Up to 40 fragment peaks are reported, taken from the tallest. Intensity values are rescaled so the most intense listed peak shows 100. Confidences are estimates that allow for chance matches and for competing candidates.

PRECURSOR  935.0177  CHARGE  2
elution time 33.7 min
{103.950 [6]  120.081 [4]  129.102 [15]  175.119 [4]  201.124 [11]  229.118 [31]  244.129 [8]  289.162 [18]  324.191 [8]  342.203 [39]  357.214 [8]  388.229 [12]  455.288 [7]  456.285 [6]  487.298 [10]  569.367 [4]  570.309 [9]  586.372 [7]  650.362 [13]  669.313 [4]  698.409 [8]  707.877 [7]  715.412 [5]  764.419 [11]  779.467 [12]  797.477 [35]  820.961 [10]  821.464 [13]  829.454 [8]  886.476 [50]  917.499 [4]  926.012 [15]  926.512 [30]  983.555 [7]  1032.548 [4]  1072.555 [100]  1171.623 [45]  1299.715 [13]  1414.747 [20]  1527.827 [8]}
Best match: EVILDKVWGNEVVVGGR, almost certain
PTMs: none
Molecular formula: C84H137N23O25
Calculated mass: 1868.0156 Da
Error: +2.8 ppm
Matched intensity: 94%
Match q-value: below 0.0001
Measured neutral mass: 1868.021 Da
Order not shown by the fragments: E1-V2
Explained peaks:
ion	m/z
y1	175.12
y3	289.16
y4	388.23
y5	487.30
y6	586.37
y7	715.41
y8	829.45
y9	886.48
y10	1072.56
y11	1171.62
y12	1299.72
y12(2+)	650.36
y13	1414.75
y13(2+)	707.88
y14	1527.83
y14(2+)	764.42
y15(2+)	820.96
b2	229.12
b3	342.20
b4	455.29
b5	570.31
b6	698.41
b7	797.48
b8	983.56
b3-H2O	324.19
b7-H2O	779.47
a2	201.12
prec-H2O(2+)	926.01
int(DK)	244.13
int(LDK)	357.21
int(LDKV)	456.29
y15(2+) 13C	821.46
prec-H2O(2+) 13C	926.51

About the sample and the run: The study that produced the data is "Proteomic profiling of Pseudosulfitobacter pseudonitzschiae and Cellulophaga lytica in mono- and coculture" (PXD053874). Species listed for the study: Cellulophaga lytica and Pseudosulfitobacter pseudonitzschiae. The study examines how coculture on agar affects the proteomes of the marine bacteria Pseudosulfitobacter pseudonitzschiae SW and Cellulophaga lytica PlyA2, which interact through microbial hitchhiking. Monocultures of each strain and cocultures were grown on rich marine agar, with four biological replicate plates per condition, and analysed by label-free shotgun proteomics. The sample: material: cells from agar colonies; medium: RMAR agar (1.2% agar). Digestion protease: trypsin. Acquired on Orbitrap Exploris 480 with HCD.